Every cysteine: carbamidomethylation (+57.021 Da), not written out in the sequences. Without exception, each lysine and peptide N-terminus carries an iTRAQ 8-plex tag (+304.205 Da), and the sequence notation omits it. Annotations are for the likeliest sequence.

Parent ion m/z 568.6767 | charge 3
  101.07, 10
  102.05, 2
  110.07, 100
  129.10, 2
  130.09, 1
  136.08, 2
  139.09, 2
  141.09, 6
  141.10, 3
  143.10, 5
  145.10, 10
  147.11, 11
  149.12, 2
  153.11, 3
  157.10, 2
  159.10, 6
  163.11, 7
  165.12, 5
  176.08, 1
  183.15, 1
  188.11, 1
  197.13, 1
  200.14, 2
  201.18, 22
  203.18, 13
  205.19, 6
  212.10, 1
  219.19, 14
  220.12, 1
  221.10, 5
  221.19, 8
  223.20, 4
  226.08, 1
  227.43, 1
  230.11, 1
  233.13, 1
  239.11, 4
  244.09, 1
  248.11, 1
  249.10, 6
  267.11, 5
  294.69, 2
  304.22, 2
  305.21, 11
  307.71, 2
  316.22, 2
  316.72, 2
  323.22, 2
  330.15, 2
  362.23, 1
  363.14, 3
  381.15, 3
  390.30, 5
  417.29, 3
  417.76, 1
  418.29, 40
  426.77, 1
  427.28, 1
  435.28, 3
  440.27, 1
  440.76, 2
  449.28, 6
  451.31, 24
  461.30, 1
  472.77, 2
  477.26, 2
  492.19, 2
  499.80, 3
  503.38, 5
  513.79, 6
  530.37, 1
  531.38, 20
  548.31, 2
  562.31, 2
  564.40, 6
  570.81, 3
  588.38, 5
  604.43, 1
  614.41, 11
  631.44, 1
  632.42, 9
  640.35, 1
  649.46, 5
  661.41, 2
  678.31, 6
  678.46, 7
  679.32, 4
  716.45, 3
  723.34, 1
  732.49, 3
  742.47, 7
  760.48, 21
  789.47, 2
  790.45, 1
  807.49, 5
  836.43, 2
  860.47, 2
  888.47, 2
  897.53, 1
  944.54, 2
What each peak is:
mz,ion
451.31,y1 +K
564.40,y2 +I
807.49,y4 +EN
944.54,y5 +H
472.77,y5++
418.29,b1 +L
531.38,b2 +L
632.42,b3 +T
760.48,b4 +Q
897.53,b5 +H
449.28,b5++
513.79,b6++ +E
570.81,b7++ +N
661.41,y3-NH3
789.47,y4-H2O
790.45,y4-NH3
614.41,b3-H2O
742.47,b4-H2O
440.27,b5-H2O++
440.76,b5-NH3++
562.31,b7-NH3++
390.30,a1
503.38,a2
604.43,a3
212.10,int(TQ-H2O)
230.11,int(TQ)
239.11,int(HE-CO)
244.09,int(EN)
249.10,int(HE-H2O)
267.11,int(HE)
363.14,int(HEN-H2O)
381.15,int(HEN)
101.07,Imm-Q
102.05,Imm-E
110.07,Imm-H
305.21,tag ion
Candidate: LLTQHENIK - 99%
PTMs: only the fixed ones
Monoisotopic mass: 1703.0191 Da
Precursor mass error: -6.4 ppm
Bonds covered: 8 of 8
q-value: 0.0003
From protein: Spectrin beta chain (SPTBN1, A0A8C2XT25)
Order taken from the database: none

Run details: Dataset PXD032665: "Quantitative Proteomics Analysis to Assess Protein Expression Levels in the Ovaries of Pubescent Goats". The analysed material came from Capra hircus. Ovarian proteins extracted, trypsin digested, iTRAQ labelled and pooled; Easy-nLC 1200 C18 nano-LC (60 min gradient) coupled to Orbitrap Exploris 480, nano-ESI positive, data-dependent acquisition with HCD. Sample details: strain: Anhui white goat; material: ovary; itraq mix: prepubertal and pubertal ovaries. Proteolytic enzyme: trypsin.